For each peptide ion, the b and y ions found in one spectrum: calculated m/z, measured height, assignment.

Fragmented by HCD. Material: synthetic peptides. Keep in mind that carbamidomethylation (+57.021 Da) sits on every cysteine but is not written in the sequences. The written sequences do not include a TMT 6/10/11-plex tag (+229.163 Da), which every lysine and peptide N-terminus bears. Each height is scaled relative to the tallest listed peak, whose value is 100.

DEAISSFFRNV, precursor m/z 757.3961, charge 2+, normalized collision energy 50
118.086 → 1 y1
232.129 → 4 y2
345.197 → 72 b1
388.230 → 5 y3
474.240 → 87 b2
535.299 → 2 y4
545.277 → 100 b3
641.835 → 1 b9^2
658.361 → 31 b4
682.367 → 1 y5
745.393 → 21 b5
769.399 → 1 y6
832.425 → 13 b6
856.431 → 2 y7
979.493 → 1 b7
1040.552 → 2 y9
1126.562 → 1 b8
1169.595 → 3 y10

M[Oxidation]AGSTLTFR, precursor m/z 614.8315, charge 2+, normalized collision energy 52
175.119 → 100 y1
322.187 → 29 y2
377.206 → 7 b1
423.235 → 11 y3
448.243 → 3 b2
505.264 → 5 b3
536.319 → 12 y4
592.296 → 3 b4
637.367 → 9 y5
781.420 → 7 y7
806.428 → 1 b6
852.457 → 11 y8
907.476 → 2 b7

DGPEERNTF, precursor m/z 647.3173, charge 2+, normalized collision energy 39
166.086 → 12 y1
267.134 → 12 y2
345.197 → 78 b1
402.219 → 36 b2
457.232 → 32 b6^2
499.271 → 8 b3
514.254 → 13 b7^2
537.278 → 22 y4
564.778 → 8 b8^2
628.314 → 65 b4
666.321 → 38 y5
757.357 → 29 b5
795.363 → 3 y6
892.416 → 9 y7
913.458 → 2 b6
949.437 → 100 y8

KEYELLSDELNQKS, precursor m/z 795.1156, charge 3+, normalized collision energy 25
294.218 → 5 b1^2
358.739 → 13 b2^2
440.271 → 7 b3^2
463.308 → 37 y2
504.792 → 42 b4^2
561.334 → 40 b5^2
575.301 → 5 y8^2
591.366 → 26 y3
617.876 → 82 b6^2
661.392 → 35 b7^2
688.385 → 5 y10^2
705.409 → 68 y4
718.906 → 76 b8^2
783.427 → 100 b9^2
818.493 → 26 y5
839.969 → 62 b10^2
896.990 → 13 b11^2
947.536 → 25 y6
961.020 → 12 b12^2
1008.577 → 6 b4
1062.563 → 17 y7
1149.595 → 22 y8
1234.745 → 8 b6
1262.679 → 6 y9

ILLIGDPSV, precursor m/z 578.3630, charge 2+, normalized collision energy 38
118.086 → 3 y1
205.118 → 15 y2
302.171 → 54 y3
343.254 → 29 b1
417.198 → 2 y4
456.338 → 46 b2
569.422 → 88 b3
682.506 → 27 b4
739.528 → 15 b5
854.555 → 100 b6
1038.640 → 1 b8

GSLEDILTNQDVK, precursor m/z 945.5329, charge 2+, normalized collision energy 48
287.192 → 26 b1
374.224 → 48 b2
376.276 → 34 y1
475.344 → 27 y2
487.308 → 18 b3
590.371 → 4 y3
616.350 → 19 b4
718.430 → 2 y4
731.377 → 100 b5
832.473 → 1 y5
844.461 → 10 b6
933.520 → 1 y6
957.545 → 3 b7

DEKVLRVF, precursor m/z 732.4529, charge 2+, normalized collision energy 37
345.197 → 34 b1
421.256 → 11 y3
465.787 → 17 b4^2
474.240 → 21 b2
495.837 → 18 y6^2
522.329 → 24 b5^2
534.340 → 9 y4
560.358 → 100 y7^2
600.379 → 98 b6^2
633.408 → 9 y5
649.913 → 19 b7^2
831.498 → 12 b3
930.566 → 12 b4
990.666 → 16 y6
1043.650 → 14 b5
1119.709 → 46 y7

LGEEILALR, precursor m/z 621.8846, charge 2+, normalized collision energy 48
175.119 → 90 y1
288.203 → 10 y2
343.254 → 19 b1
359.240 → 11 y3
400.276 → 10 b2
472.324 → 8 y4
529.318 → 36 b3
585.408 → 15 y5
658.361 → 100 b4
714.451 → 8 y6
771.445 → 41 b5
843.493 → 2 y7
884.529 → 13 b6
900.515 → 10 y8
955.566 → 3 b7

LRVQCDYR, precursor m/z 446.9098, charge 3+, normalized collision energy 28
175.119 → 5 y1
250.181 → 2 b2^2
338.182 → 98 y2
363.745 → 1 b4^2
501.274 → 100 b6^2
582.805 → 3 b7^2
613.240 → 1 y4

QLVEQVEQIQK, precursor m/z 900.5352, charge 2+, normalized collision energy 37
358.229 → 100 b1
376.276 → 48 y1
471.313 → 79 b2
487.298 → 10 y6^2
504.334 → 49 y2
570.381 → 53 b3
617.418 → 28 y3
699.424 → 46 b4
745.477 → 21 y4
827.482 → 52 b5
874.520 → 26 y5
926.551 → 24 b6
973.588 → 16 y6
1055.593 → 25 b7
1101.646 → 11 y7
1183.652 → 20 b8
1230.689 → 16 y8
1296.736 → 8 b9
1329.758 → 9 y9
1424.795 → 4 b10
1442.842 → 8 y10

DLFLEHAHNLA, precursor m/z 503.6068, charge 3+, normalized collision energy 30
203.139 → 8 y2
331.672 → 3 y6^2
345.197 → 4 b1
396.193 → 1 y7^2
452.735 → 1 y8^2
454.241 → 3 y4
458.281 → 17 b2
492.771 → 15 b6^2
525.278 → 4 y5
528.290 → 18 b7^2
582.812 → 26 y10^2
596.819 → 64 b8^2
605.350 → 35 b3
653.841 → 100 b9^2
662.337 → 6 y6
710.383 → 3 b10^2
718.434 → 12 b4
791.379 → 3 y7
847.476 → 14 b5
984.535 → 4 b6
1055.572 → 7 b7